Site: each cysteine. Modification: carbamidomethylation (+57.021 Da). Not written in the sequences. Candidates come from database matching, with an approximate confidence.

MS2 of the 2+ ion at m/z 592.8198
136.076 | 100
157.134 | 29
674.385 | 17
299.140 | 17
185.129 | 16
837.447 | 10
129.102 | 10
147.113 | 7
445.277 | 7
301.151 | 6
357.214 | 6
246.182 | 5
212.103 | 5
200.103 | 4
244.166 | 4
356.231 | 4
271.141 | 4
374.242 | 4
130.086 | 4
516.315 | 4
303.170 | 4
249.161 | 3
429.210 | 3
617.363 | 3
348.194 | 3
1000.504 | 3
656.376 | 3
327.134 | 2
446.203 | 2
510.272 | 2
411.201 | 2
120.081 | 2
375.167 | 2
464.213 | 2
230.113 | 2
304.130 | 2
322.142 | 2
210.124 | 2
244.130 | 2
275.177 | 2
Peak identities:
| m/z | ion |
|---|---|
| 147.113 | y1 +K |
| 246.182 | y2 +V |
| 374.242 | y3 +Q |
| 445.277 | y4 +A |
| 516.315 | y5 +A |
| 617.363 | y6 +T |
| 674.385 | y7 +G |
| 837.447 | y8 +Y |
| 1000.504 | y9 +Y |
| 185.129 | b2 +AL |
| 348.194 | b3 +Y |
| 129.102 | y1-H2O |
| 130.086 | y1-NH3 |
| 356.231 | y3-H2O |
| 357.214 | y3-NH3 |
| 656.376 | y7-H2O |
| 157.134 | a2 |
| 200.103 | int(AQ) |
| 212.103 | int(GTA-H2O) |
| 230.113 | int(GTA) |
| 244.130 | int(TAA) |
| 271.141 | int(AAQ) |
| 299.140 | int(YY-CO) |
| 301.151 | int(GTAA) |
| 304.130 | int(YGT-H2O) |
| 322.142 | int(YGT) |
| 327.134 | int(YY) |
| 136.076 | Y immonium |
Candidate: ALYYGTAAQVK
Confidence in the match: 0.99
Lower-ranked matches: none close
Chemical formula: C55H85N13O16; Mass error: +1.1 ppm; Cleavages seen: 9 of 10; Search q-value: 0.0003; Taxon: Treponema denticola; Order taken from the database: A1-L2

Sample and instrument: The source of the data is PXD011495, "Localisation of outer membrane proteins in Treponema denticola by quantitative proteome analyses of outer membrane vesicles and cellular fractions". The origin of the sample is Treponema denticola ATCC 35405. The sample: strain: ATCC 35405. Enzyme: trypsin. Tandem mass spectra were obtained on Q Exactive by means of HCD fragmentation.